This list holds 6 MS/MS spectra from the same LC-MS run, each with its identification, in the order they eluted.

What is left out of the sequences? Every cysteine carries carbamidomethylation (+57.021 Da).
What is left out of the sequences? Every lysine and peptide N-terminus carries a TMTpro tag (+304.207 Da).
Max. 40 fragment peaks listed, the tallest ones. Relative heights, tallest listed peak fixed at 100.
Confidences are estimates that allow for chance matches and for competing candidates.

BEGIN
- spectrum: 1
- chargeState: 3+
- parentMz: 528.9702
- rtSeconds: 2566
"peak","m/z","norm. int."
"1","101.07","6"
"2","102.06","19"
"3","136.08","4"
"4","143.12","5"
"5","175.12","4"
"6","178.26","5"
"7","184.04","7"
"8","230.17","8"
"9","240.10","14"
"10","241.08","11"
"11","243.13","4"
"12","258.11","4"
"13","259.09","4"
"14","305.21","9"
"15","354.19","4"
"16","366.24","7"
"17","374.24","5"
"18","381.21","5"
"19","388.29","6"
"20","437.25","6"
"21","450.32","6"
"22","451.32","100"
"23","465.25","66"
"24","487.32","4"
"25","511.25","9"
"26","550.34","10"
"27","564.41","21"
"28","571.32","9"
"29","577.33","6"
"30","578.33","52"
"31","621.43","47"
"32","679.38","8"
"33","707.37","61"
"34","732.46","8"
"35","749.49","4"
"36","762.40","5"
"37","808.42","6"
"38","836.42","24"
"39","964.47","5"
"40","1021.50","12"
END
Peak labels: 451.32 [y1 +K], 564.41 [y2 +L], 621.43 [y3 +G], 749.49 [y4 +Q], 465.25 [b1 +C], 578.33 [b2 +L], 707.37 [b3 +E], 836.42 [b4 +E], 964.47 [b5 +Q], 1021.50 [b6 +G], 732.46 [y4-NH3], 437.25 [a1], 550.34 [a2], 679.38 [a3], 808.42 [a4], 240.10 [internal EQ-H2O], 241.08 [internal EE-H2O], 243.13 [internal LE], 258.11 [internal EQ], 259.09 [internal EE], 101.07 [imm(Q)], 102.06 [imm(E)], 305.21 [intact tag]
Possible identities: {"CLEEQGLK": "99%"}
Mods: only the fixed ones
Calculated monoisotopic mass: 1583.8838 Da
Matched intensity: 84%

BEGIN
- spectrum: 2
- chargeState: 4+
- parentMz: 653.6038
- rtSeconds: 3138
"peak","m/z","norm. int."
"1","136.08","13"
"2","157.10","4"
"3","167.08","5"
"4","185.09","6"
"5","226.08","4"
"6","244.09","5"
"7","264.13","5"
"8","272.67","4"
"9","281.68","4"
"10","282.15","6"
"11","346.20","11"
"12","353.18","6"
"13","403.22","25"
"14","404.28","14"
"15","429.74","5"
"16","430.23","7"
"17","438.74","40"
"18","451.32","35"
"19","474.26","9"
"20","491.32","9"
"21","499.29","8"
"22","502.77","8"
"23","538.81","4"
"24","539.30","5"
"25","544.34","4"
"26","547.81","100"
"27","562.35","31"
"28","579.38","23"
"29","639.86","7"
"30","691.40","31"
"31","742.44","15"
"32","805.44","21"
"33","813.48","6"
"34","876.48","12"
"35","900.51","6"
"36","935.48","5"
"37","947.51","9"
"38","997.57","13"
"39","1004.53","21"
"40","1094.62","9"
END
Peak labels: 451.32 [y1 +K], 579.38 [y2 +Q], 742.44 [y3 +Y], 813.48 [y4 +A], 900.51 [y5 +S], 997.57 [y6 +P], 499.29 [y6++], 1094.62 [y7 +P], 547.81 [y7++], 639.86 [y9++ +PS], 404.28 [b1 +V], 491.32 [b2 +S], 562.35 [b3 +A], 691.40 [b4 +E], 805.44 [b5 +N], 876.48 [b6 +A], 947.51 [b7 +A], 1004.53 [b8 +G], 281.68 [y2-NH3++], 538.81 [y7-H2O++], 539.30 [y7-NH3++], 544.34 [b3-H2O], 157.10 [internal PS-CO], 167.08 [internal PS-H2O], 185.09 [internal PS], 226.08 [internal EN-H2O], 244.09 [internal EN], 264.13 [internal PSP-H2O], 282.15 [internal PSP], 353.18 [internal PPSA], 136.08 [imm(Y)]
Possible identities: {"VSAENAAGLSEPSPPSAYQK": "99%"}
Mods: only the fixed ones
Calculated monoisotopic mass: 2610.3786 Da
Matched intensity: 80%

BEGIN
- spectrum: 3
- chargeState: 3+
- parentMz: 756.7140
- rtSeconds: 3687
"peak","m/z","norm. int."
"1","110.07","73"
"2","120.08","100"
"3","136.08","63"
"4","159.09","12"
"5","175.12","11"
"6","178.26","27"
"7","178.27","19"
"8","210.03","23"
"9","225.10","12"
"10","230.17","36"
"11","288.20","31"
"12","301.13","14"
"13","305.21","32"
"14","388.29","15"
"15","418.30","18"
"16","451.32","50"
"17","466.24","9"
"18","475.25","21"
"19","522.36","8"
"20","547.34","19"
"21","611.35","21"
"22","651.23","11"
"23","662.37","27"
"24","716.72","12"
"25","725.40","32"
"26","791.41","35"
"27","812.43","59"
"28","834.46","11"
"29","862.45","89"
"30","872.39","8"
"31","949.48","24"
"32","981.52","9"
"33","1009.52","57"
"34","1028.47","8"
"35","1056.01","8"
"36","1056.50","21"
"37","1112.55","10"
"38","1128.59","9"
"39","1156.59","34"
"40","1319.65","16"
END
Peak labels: 451.32 [y1 +K], 611.35 [y2 +C], 725.40 [y3 +N], 812.43 [y4 +S], 949.48 [y5 +H], 475.25 [y5++], 1112.55 [y6 +Y], 418.30 [b1 +L], 547.34 [b2 +E], 662.37 [b3 +D], 791.41 [b4 +E], 862.45 [b5 +A], 1009.52 [b6 +F], 1156.59 [b7 +F], 1319.65 [b8 +Y], 466.24 [y5-H2O++], 834.46 [a5], 981.52 [a6], 1128.59 [a7], 225.10 [internal HS], 301.13 [internal YH], 110.07 [imm(H)], 120.08 [imm(F)], 136.08 [imm(Y)], 305.21 [intact tag]
Possible identities: {"LEDEAFFYHSNCK": "99%"}
Mods: only the fixed ones
Calculated monoisotopic mass: 2267.1178 Da
Matched intensity: 77%

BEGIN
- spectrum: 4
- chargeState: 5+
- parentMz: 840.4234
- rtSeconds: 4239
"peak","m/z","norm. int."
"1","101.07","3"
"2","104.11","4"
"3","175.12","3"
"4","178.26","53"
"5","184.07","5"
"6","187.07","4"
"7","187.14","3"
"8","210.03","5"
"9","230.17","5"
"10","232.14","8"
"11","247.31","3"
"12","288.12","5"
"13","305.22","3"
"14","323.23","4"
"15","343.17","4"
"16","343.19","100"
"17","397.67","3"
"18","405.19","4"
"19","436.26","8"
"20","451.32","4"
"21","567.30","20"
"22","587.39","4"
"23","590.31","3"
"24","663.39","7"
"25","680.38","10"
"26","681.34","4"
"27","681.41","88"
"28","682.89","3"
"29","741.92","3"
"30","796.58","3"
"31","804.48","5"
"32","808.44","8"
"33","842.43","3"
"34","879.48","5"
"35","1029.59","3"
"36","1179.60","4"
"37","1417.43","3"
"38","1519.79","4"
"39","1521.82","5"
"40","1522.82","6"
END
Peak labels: 175.12 [y1 +R], 232.14 [y2 +G], 1179.60 [y8], 590.31 [y8++], 436.26 [b1 +M], 567.30 [b2 +M], 680.38 [b3 +L], 808.44 [b4 +Q], 879.48 [b5 +A], 101.07 [imm(Q)], 305.22 [intact tag]
Possible identities: {"MMLQATGETITEDDIEELM(ox)KDGDKNNDGR": "90%"}
Mods: oxidation on M19
Calculated monoisotopic mass: 4197.0697 Da
Matched intensity: 18%

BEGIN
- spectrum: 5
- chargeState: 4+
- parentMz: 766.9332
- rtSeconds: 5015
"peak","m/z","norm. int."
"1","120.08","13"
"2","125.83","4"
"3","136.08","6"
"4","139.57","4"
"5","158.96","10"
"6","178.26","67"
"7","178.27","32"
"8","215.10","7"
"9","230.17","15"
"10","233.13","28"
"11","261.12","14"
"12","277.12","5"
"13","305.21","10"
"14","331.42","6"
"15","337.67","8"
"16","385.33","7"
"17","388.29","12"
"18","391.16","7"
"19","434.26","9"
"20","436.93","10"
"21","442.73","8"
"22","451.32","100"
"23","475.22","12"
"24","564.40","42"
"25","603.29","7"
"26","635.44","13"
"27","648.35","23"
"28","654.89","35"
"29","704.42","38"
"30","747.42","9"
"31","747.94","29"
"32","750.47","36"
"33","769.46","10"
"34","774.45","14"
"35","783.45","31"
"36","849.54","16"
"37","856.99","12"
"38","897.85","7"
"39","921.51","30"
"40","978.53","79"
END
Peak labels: 451.32 [y1 +K], 564.40 [y2 +I], 635.44 [y3 +A], 750.47 [y4 +D], 849.54 [y5 +V], 434.26 [b1 +E], 648.35 [b3 +VD], 747.42 [b4 +V], 654.89 [b6++ +EK], 704.42 [b7++ +V], 747.94 [b8++ +S], 783.45 [b9++ +A], 856.99 [b10++ +F], 921.51 [b11++ +E], 978.53 [b12++ +N], 774.45 [b9-H2O++], 215.10 [internal VD], 233.13 [internal PY-CO], 261.12 [internal PY], 277.12 [internal FE], 391.16 [internal FEN], 475.22 [internal PYVD], 120.08 [imm(F)], 136.08 [imm(Y)], 305.21 [intact tag]
Possible identities: {"EVDVEKVSAFENPYVDAIK": "99%"}
Mods: only the fixed ones
Calculated monoisotopic mass: 3063.6950 Da
Matched intensity: 75%

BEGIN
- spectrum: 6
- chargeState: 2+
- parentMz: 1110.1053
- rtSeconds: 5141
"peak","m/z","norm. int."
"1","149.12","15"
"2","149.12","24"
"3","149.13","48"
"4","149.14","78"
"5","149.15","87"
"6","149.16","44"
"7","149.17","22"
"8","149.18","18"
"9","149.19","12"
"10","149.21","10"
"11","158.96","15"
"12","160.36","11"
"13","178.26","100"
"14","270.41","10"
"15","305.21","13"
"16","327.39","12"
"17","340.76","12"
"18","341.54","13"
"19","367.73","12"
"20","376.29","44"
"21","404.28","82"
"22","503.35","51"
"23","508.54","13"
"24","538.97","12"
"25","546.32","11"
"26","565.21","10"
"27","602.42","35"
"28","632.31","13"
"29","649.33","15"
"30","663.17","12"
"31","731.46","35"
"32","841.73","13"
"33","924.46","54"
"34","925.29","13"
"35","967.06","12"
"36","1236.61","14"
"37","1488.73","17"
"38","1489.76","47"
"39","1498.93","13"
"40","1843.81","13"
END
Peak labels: 649.33 [y5], 924.46 [y7 +FQ], 404.28 [b1 +V], 503.35 [b2 +V], 602.42 [b3 +V], 731.46 [b4 +E], 632.31 [y5-NH3], 376.29 [a1], 305.21 [intact tag]
Possible identities: {"VVVEPVGPVDFQPETFR": "90%"}
Mods: only the fixed ones
Calculated monoisotopic mass: 2218.1959 Da
Matched intensity: 31%

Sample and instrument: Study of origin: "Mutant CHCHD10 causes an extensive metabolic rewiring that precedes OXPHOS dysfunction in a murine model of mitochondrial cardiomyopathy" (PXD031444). Sampled organism(s): Mus musculus. Sample details: material: heart. The sample was digested using trypsin. These are HCD spectra acquired on Orbitrap Fusion Lumos.